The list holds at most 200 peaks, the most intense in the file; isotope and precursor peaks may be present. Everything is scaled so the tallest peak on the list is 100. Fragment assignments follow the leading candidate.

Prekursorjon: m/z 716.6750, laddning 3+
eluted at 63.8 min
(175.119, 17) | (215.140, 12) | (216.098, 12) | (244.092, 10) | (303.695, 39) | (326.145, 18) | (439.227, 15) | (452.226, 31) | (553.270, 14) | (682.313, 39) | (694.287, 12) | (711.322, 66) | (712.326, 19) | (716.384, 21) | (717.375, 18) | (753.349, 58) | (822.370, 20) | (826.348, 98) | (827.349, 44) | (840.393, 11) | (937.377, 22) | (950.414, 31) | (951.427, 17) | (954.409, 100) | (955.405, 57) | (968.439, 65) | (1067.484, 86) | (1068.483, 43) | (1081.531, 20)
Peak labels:
- y1, 175.119
- internal SQ, 216.098
- internal NE, 244.092
- b3, 326.145
- b4, 439.227
- y3, 452.226
- b5, 553.270
- b6, 682.313
- y5-NH3, 694.287
- y5, 711.322
- y5 M+1, 712.326
- b7, 753.349
- b8-H2O, 822.370
- y6, 826.348
- y6 M+1, 827.349
- y7-NH3, 937.377
- y7, 954.409
- y7 M+1, 955.405
- b9, 968.439
- y8, 1067.484
- y8 M+1, 1068.483
- b10, 1081.531
Candidates, best first:
1. TSHINEASQILQDQMNYR [almost certain]
Chemical formula: C89H142N28O32S; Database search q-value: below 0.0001; Measured neutral mass: 2147.003 Da; Order taken from the database: T1-H3, S8-Q9, Q14-M15, N16-Y17

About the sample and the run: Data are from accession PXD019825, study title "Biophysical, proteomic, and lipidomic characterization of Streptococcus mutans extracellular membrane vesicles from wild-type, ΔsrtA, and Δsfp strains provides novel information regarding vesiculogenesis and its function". The biological material was derived from Streptococcus mutans serotype C. The proteins had been digested by trypsin. Instrument used: Q Exactive HF.